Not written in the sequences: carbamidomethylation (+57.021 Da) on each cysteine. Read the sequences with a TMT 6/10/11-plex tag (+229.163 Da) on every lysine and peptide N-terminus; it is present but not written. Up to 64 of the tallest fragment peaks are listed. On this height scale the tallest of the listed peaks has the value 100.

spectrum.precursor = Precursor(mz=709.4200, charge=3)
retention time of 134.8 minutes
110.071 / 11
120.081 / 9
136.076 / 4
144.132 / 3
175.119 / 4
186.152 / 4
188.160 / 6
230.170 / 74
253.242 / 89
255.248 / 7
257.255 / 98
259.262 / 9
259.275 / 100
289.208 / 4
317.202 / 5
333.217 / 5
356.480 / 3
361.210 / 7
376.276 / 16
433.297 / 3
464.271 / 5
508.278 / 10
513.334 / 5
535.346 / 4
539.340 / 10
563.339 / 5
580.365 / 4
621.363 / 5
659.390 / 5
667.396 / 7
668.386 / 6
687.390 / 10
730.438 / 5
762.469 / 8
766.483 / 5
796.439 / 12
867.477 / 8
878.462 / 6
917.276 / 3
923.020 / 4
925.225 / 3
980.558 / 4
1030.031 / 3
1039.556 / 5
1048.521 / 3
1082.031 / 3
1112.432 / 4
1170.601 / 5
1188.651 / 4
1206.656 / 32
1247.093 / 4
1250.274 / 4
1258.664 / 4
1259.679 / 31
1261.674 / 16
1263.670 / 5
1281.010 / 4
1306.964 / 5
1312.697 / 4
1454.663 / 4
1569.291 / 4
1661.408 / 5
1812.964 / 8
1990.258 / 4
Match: SFVKPEIAEGFSK (very high)
Mods: only the fixed ones | Calculated mass: 2125.2392 Da | Error: -0.5 ppm | Organism: Mytilus galloprovincialis | Neutral mass: 2125.238 Da
Assigned peaks:
tag ion: 230.170
y9: 1206.656
y1: 376.276
y5: 796.439
imm(F): 120.081
y6: 867.477
y4: 667.396
b1: 317.202
b3: 563.339
b2: 464.271
b9^2+: 730.438
a1: 289.208
y9-H2O: 1188.651
y7: 980.558
a3: 535.346

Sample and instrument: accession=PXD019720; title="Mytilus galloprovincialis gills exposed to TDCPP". Sample: Mytilus galloprovincialis. Conditions of this sample: run type: fraction series; material: gills; mixed conditions: control, solvent control (acetone) and TDCPP 10 µg/L at 7 and 28 days; extract: high pH reversed-phase peptide fraction; fraction: fraction 7. Cleavage enzyme: trypsin. Instrument for these spectra: LTQ Orbitrap Elite.